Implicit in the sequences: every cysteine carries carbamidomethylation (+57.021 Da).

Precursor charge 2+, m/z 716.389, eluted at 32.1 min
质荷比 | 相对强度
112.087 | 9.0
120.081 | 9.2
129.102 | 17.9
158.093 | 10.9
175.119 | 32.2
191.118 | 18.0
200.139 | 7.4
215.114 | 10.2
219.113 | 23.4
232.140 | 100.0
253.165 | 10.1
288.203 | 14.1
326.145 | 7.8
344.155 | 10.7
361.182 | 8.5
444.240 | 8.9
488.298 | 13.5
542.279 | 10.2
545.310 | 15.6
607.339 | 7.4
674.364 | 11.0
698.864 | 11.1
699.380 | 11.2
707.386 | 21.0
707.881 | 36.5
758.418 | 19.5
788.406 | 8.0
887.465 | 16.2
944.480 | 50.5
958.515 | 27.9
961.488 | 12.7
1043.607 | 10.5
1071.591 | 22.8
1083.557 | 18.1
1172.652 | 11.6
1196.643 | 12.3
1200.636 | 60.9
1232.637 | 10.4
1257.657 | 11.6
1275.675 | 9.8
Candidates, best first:
1) AFLRGENVAIEGR (confidence 0.99)
Monoisotopic mass: 1430.7630 Da | Share of listed intensity explained: 81% | Bonds covered: 9 of 12 | Precursor neutral mass: 1430.763 Da | Order taken from the database: A1-F2, L3-R4, G5-E6
Peak annotations: {"y1 +R": 175.119, "y2 +G": 232.140, "y3 +E": 361.182, "y7": 758.418, "y9 +GE": 944.480, "y11++ +LR": 607.339, "b2 +AF": 219.113, "b4 +LR": 488.298, "b6 +GE": 674.364, "b7 +N": 788.406, "b8 +V": 887.465, "b8++": 444.240, "b9 +A": 958.515, "b10 +I": 1071.591, "b11 +E": 1200.636, "b12 +G": 1257.657, "y1-NH3": 158.093, "y2-NH3": 215.114, "y3-NH3": 344.155, "y10-NH3": 1083.557, "y10-NH3++": 542.279, "y11-NH3": 1196.643, "a2": 191.118, "a10": 1043.607, "p-H2O++": 707.386, "p-NH3++": 707.881, "imm R-NH3": 112.087, "imm F": 120.081}

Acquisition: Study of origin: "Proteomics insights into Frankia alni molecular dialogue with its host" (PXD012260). The sample originates from Frankia alni ACN14a. Conditions of this sample: strain: ACN14a. Protease used: trypsin. These spectra were measured on Q Exactive.